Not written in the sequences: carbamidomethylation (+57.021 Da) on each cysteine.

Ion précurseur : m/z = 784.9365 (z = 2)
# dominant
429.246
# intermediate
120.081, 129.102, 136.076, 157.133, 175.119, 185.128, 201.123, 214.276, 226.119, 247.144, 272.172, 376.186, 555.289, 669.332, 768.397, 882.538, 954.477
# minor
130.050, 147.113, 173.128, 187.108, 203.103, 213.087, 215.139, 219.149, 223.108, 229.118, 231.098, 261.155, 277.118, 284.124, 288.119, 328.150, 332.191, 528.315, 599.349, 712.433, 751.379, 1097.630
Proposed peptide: AITEGNTGILAVPANK
Probability correct: 99%
Alternatives: none
Formula: C68H117N19O23
Precursor error: +0.9 ppm
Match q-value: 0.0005
Observed mass: 1567.858 Da
Order not fixed by the main ion series: A1-I2, T3-G5, N6-T7, G8-I9
Annotation: y1 (147.113), y2 (261.155), y3 (332.191), y4 (429.246), y5 (528.315), y6 (599.349), y7 (712.433), y9 (882.538), y11 (1097.630), b2 (185.128), y1-H2O (129.102), a2 (157.133), internal TE-CO (203.103), internal TE-H2O (213.087), internal IT (215.139), internal TE (231.098), internal TEG (288.119)

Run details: The digestion used trypsin. The spectra were recorded on Q Exactive HF.